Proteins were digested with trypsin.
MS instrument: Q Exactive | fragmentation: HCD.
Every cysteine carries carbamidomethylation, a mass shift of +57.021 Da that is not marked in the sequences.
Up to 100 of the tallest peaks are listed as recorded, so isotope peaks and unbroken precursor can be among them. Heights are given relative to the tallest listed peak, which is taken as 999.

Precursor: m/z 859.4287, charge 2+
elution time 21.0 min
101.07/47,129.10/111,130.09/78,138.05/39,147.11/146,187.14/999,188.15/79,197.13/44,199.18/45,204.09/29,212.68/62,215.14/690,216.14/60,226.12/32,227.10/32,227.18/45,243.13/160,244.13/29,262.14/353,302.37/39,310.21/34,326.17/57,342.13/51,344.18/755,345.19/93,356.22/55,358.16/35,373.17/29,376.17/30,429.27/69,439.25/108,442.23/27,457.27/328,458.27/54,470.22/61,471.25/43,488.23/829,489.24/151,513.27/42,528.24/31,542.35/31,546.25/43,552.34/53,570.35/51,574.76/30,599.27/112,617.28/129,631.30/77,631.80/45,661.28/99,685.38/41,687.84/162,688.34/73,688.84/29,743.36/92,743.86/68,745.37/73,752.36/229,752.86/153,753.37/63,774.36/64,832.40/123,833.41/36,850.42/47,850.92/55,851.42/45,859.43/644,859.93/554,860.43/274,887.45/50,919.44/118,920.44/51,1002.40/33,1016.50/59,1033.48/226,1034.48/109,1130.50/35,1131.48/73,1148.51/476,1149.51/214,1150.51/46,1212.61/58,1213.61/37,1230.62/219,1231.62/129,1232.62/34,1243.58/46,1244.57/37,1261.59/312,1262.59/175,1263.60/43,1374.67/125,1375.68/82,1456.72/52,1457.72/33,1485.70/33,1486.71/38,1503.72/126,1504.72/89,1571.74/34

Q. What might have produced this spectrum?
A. TIELLDNSSKEPEDK, probability 99%

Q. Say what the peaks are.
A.
147.11,y1
262.14,y2
488.23,y4
617.28,y5
745.37,y6
832.40,y7
919.44,y8
1033.48,y9
1148.51,y10
574.76,y10^2
1261.59,y11
631.30,y11^2
1374.67,y12
687.84,y12^2
1503.72,y13
752.36,y13^2
215.14,b2
344.18,b3
457.27,b4
570.35,b5
685.38,b6
1230.62,b11
1456.72,b13
1571.74,b14
129.10,y1-H2O
130.09,y1-NH3
244.13,y2-H2O
373.17,y3-H2O
470.22,y4-H2O
599.27,y5-H2O
1130.50,y10-H2O
1131.48,y10-NH3
1243.58,y11-H2O
1485.70,y13-H2O
743.36,y13-H2O^2
197.13,b2-H2O
326.17,b3-H2O
439.25,b4-H2O
552.34,b5-H2O
1212.61,b11-H2O
187.14,a2
429.27,a4
542.35,a5
850.42,precursor-H2O^2
850.92,precursor-NH3^2
859.43,precursor^2
199.18,internal LL-CO
227.10,internal EP
227.18,internal LL
243.13,internal IE
342.13,internal PED
356.22,internal IEL
442.23,internal SKEP
471.25,internal ELLD
188.15,a2 isotope
216.14,b2 isotope
345.19,b3 isotope
458.27,b4 isotope
489.24,y4 isotope
631.80,y11^2 isotope
688.34,y12^2 isotope
688.84,y12^2 2nd isotope
743.86,y13-H2O^2 isotope
752.86,y13^2 isotope
753.37,y13^2 2nd isotope
833.41,y7 isotope
851.42,precursor-NH3^2 isotope
859.93,precursor^2 isotope
860.43,precursor^2 2nd isotope
920.44,y8 isotope
1034.48,y9 isotope
1149.51,y10 isotope
1150.51,y10 2nd isotope
1213.61,b11-H2O isotope
1231.62,b11 isotope
1232.62,b11 2nd isotope
1262.59,y11 isotope
1263.60,y11 2nd isotope
1375.68,y12 isotope
1457.72,b13 isotope
1486.71,y13-H2O isotope
1504.72,y13 isotope

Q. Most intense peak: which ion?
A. m/z 187.14 is due to a2, that is, the first 2 residues (TI), charge 1+, minus CO.

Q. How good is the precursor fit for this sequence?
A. The computed m/z is 859.4282; the error is therefore +0.6 ppm.